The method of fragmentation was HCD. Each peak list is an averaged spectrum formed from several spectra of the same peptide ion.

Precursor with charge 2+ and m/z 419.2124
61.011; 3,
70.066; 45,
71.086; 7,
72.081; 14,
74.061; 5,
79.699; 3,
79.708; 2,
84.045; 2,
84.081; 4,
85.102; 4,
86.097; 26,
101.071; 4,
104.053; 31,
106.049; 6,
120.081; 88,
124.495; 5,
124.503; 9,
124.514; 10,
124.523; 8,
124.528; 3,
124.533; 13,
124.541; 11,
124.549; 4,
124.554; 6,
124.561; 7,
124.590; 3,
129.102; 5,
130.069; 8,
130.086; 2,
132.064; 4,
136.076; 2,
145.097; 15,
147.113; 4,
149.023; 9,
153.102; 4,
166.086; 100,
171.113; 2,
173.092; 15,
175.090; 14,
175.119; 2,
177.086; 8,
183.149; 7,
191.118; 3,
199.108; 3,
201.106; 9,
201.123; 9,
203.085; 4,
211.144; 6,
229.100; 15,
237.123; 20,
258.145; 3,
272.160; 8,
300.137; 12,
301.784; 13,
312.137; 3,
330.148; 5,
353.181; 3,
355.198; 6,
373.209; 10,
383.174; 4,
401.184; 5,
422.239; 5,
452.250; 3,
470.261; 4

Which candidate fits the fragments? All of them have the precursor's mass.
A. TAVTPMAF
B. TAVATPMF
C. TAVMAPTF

Answer: A

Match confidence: very high, 99%
Interpreted peaks: {"70.066": "imm. P", "72.081": "imm. V", "74.061": "a1", "104.053": "imm. M", "120.081": "imm. F", "145.097": "a2", "166.086": "y1", "171.113": "internal AV", "173.092": "b2", "175.090": "internal MA-CO", "199.108": "internal TP", "201.106": "internal PM-CO", "201.123": "internal VT", "203.085": "internal MA", "229.100": "internal PM", "237.123": "y2", "272.160": "b3", "300.137": "internal PMA", "312.137": "internal TPM-H2O", "330.148": "internal TPM", "355.198": "b4-H2O", "373.209": "b4", "401.184": "internal TPMA", "452.250": "b5-H2O", "470.261": "b5"}